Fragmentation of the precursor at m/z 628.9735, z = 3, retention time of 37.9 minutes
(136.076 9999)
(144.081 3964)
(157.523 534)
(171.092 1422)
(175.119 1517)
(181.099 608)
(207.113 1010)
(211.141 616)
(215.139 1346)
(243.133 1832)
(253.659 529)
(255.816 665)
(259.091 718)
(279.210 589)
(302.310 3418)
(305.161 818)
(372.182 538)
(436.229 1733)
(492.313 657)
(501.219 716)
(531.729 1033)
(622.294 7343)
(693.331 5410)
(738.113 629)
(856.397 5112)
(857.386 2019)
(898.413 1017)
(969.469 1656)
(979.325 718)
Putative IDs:
1. IEEELGSSAIYAGENFR [0.99]
PTMs: none | Chemical formula: C82H125N21O30 | Share of listed intensity explained: 67% | Cleavages seen: 8 of 16 | Observed mass: 1883.899 Da | Stretches of unproven order: I1-E2, L5-A9, G13-E14, N15-F16
Marked peaks:
imm(Y)	136.08
y1	175.12
a2	215.14
b2	243.13
EE internal	259.09
y2-NH3	305.16
y3	436.23
b4	501.22
y5	622.29
y6	693.33
y7	856.40
b9-H2O	898.41
y8	969.47

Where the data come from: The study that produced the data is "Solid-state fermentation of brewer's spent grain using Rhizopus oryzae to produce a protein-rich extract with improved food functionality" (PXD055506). The study's record names Hordeum vulgare and Rhizopus arrhizus. Protease used: trypsin. Instrument: Q Exactive HF (fragmentation by HCD).